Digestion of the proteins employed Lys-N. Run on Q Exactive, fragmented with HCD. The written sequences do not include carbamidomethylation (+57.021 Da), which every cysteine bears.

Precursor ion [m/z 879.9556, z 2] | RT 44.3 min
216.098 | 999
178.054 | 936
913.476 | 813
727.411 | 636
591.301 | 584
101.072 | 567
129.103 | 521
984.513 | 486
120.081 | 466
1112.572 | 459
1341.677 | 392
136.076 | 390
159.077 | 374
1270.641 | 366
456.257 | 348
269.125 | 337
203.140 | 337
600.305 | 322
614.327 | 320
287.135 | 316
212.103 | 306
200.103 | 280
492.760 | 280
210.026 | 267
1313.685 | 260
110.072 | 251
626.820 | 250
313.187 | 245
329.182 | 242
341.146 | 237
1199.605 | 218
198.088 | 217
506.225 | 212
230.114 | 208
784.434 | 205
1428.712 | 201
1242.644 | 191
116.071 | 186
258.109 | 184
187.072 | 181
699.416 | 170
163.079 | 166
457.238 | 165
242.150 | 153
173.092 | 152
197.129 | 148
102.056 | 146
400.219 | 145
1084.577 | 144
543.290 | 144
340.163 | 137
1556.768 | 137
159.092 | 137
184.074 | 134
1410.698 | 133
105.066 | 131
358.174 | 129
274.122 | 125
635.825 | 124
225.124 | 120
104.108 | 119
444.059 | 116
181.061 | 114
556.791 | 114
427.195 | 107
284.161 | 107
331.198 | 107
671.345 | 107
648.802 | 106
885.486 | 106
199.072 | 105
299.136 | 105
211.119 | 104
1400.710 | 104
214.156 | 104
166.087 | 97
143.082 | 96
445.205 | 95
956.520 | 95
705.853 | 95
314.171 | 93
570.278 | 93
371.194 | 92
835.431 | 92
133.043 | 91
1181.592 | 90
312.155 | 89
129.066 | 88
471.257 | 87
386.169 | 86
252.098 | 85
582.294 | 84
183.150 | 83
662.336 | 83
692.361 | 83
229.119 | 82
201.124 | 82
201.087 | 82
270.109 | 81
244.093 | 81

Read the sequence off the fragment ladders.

The 2+ precursor at m/z 879.9556 corresponds to a neutral mass of 1757.897 Da.

b series, N-terminal end first, starting from the mass of a proton (1.007):
b(n) 456.257: +455.250 = residues not identified by this step
b(n) 543.290: +87.033 = S
b(n) 614.327: +71.037 = A
b(n) 727.411: +113.084 = L/I
b(n) 784.434: +57.023 = G
b(n) 913.476: +129.042 = E
b(n) 984.513: +71.037 = A
b(n) 1112.572: +128.059 = Q
b(n) 1199.605: +87.033 = S
b(n) 1270.641: +71.036 = A
b(n) 1341.677: +71.036 = A
b(n) 1428.712: +87.035 = S
b(n) 1556.768: +128.056 = Q
Difference between MH+ less water and the last b ion: 184.13 = a mass that would fit A + L/I

Combined: <gap 455.250>SALGEAQSAASQ<gap 184.13>. These steps give only the mass of each gap. L is written for L/I.

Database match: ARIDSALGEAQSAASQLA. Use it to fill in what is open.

ARID accounts for the 455.250 gap (calc. 455.249).
LA accounts for the 184.13 gap (calc. 184.121).
Total: 1757.891 Da calculated, 1757.897 Da from the precursor.

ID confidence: 99%
Annotation:
203.14 y2 +LA
331.20 y3 +Q
456.26 b4
543.29 b5 +S
614.33 b6 +A
727.41 b7 +L
784.43 b8 +G
913.48 b9 +E
457.24 b9 2+
984.51 b10 +A
492.76 b10 2+
1112.57 b11 +Q
556.79 b11 2+
1199.61 b12 +S
600.31 b12 2+
1270.64 b13 +A
635.83 b13 2+
1341.68 b14 +A
671.35 b14 2+
1428.71 b15 +S
1556.77 b16 +Q
835.43 b17 2+ +L
313.19 y3-H2O
314.17 y3-NH3
400.22 y4-H2O
471.26 y5-H2O
211.12 b2-NH3
1181.59 b12-H2O
591.30 b12-H2O 2+
626.82 b13-H2O 2+
662.34 b14-H2O 2+
1410.70 b15-H2O
705.85 b15-H2O 2+
699.42 a7
885.49 a9
956.52 a10
1084.58 a11
1242.64 a13
1313.69 a14
1400.71 a15
212.10 internal-SAA-H2O
230.11 internal-SAA
242.15 internal-ALG
258.11 internal-GEA
269.13 internal-AQS-H2O
287.14 internal-AQS
329.18 internal-SQL
358.17 internal-AQSA
371.19 internal-ALGE
386.17 internal-GEAQ
101.07 Q immonium
102.06 E immonium